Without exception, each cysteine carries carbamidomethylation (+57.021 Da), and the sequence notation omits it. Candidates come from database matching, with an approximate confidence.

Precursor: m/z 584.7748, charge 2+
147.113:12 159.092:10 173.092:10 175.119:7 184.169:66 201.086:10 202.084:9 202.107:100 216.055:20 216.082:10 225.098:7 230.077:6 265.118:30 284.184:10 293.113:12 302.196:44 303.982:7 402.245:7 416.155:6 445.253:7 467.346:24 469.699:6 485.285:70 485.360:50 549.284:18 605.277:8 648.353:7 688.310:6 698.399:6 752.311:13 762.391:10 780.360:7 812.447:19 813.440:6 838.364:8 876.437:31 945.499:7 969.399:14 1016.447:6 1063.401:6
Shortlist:
#1 YENNVM(ox)NIR (high, 99%)
Calculated monoisotopic mass: 1167.5343 Da
Mass error: +0.7 ppm
Residues whose order the peaks leave open: Y1-E2, N7-I8
Assigned peaks: 175.119 y1, 265.118 a2, 293.113 b2, 402.245 y3, 485.285 y4-CH4SO, 549.284 y4, 648.353 y5, 698.399 y6-CH4SO, 762.391 y6, 876.437 y7

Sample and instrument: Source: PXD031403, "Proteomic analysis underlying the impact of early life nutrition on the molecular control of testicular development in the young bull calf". Sample source (organism): Bos taurus. The sample: material: testes parenchyma. Proteins were cut into peptides with trypsin. MS instrument: Q Exactive | fragmentation: HCD.